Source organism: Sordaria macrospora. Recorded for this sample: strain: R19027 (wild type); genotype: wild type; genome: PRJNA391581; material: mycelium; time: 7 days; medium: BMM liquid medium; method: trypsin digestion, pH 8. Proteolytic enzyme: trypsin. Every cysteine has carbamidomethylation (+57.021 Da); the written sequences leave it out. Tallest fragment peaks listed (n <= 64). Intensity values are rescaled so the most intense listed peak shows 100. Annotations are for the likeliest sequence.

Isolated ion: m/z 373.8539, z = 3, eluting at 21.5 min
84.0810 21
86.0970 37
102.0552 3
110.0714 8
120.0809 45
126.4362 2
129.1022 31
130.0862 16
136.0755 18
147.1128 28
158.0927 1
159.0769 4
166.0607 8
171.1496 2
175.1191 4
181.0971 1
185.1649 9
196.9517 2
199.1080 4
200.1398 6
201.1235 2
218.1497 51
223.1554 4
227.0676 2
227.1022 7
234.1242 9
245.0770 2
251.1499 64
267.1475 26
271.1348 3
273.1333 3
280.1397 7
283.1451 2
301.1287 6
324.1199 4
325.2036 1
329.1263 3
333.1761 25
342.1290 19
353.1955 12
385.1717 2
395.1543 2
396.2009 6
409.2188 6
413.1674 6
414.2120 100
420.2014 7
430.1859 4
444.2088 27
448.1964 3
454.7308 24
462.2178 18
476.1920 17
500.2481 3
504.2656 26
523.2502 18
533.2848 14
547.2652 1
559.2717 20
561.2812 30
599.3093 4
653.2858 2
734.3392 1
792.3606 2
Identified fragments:
147.1128	y1 +K
218.1497	y2 +A
333.1761	y3 +D
462.2178	y4 +E
559.2717	y5 +P
280.1397	y5(2+)
251.1499	b2 +LH
414.2120	b3 +Y
561.2812	b4 +F
129.1022	y1-H2O
130.0862	y1-NH3
200.1398	y2-H2O
201.1235	y2-NH3
444.2088	y4-H2O
271.1348	y5-H2O(2+)
396.2009	b3-H2O
223.1554	a2
533.2848	a4
199.1080	internal PE-CO
227.0676	internal ED-H2O
227.1022	internal PE
245.0770	internal ED
273.1333	internal HY-CO
301.1287	internal HY
324.1199	internal PED-H2O
342.1290	internal PED
413.1674	internal PEDA
448.1964	internal HYF
84.0810	immonium K-NH3
86.0970	immonium L/I
102.0552	immonium E
110.0714	immonium H
120.0809	immonium F
136.0755	immonium Y
Rank 1: LHYFPEDAK [99%]
Elemental formula: C53H74N12O15; Monoisotopic mass: 1118.5397 Da; Protein's organism: Sordaria macrospora; Order not shown by the fragments: L1-H2